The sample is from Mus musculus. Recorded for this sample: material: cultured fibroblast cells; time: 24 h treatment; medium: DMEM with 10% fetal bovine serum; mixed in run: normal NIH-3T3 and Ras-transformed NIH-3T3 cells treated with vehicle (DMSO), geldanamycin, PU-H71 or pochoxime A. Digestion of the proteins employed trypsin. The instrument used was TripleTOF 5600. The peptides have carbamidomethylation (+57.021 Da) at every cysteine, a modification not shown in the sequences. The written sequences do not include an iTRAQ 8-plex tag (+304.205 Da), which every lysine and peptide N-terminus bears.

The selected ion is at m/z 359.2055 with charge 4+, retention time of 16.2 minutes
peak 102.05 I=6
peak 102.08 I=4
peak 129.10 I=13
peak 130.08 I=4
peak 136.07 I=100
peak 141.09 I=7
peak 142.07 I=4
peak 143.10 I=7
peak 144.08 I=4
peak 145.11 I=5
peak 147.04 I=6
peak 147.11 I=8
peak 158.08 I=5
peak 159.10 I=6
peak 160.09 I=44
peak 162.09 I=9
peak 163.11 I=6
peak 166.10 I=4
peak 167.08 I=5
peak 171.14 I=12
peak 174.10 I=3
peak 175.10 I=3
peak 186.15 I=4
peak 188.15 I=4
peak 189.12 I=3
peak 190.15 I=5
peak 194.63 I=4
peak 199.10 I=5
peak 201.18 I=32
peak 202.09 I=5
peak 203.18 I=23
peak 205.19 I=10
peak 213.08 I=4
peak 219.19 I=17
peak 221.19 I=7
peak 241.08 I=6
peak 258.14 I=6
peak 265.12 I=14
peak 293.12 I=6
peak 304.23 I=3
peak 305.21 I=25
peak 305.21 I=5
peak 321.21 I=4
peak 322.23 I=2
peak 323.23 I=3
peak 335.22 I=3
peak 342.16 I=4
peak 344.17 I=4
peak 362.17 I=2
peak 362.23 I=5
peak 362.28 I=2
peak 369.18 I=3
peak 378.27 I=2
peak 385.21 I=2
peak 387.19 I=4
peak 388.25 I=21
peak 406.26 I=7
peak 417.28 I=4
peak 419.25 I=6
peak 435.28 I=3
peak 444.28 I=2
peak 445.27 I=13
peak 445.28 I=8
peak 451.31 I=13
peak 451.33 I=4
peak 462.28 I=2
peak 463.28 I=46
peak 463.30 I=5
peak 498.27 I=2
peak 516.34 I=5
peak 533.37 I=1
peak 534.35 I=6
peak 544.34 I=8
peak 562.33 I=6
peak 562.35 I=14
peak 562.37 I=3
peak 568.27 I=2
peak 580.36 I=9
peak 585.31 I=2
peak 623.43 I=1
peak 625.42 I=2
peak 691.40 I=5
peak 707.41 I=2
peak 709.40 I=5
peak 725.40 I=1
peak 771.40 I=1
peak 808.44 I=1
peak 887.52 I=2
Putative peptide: TGVYEEK, almost certain
Monoisotopic mass: 1432.8023 Da
Share of listed intensity explained: 34%
Cleavages seen: 6 of 6
Taxon: Mus musculus
Stretches of unproven order: none
Annotation:
  451.31 y1 +K
  580.36 y2 +E
  709.40 y3 +E
  406.26 b1 +T
  463.28 b2 +G
  562.35 b3 +V
  691.40 y3-H2O
  445.27 b2-H2O
  544.34 b3-H2O
  707.41 b4-H2O
  378.27 a1
  435.28 a2
  534.35 a3
  136.07 imm Y
  305.21 whole tag